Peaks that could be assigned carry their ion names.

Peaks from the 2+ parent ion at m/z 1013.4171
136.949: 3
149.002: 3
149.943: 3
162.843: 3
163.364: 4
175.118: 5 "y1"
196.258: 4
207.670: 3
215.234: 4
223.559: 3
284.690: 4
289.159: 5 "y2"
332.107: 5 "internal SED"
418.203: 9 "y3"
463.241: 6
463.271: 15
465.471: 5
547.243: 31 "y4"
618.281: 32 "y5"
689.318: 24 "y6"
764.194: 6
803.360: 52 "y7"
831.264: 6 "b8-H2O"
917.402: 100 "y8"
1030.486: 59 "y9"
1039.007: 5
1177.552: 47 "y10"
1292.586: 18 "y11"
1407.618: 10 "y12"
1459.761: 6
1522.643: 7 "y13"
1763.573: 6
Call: TASEDDDDFLNNAAEENR
How sure: 0.99
Mods: none | Formula: C80H120N24O38 | Mass error: +0.1 ppm | Share of listed intensity explained: 83% | Bond coverage: 13 of 17 | Stretches of unproven order: T1-D5

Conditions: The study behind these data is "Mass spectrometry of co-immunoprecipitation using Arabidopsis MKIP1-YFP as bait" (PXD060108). The sample under study is from Arabidopsis thaliana. Sample details: strain: Col-0; extract: anti-YFP co-immunoprecipitate. The proteins had been digested by trypsin. The peptides were measured on Q Exactive. Charge deconvolution was applied to those fragments whose charge was readable.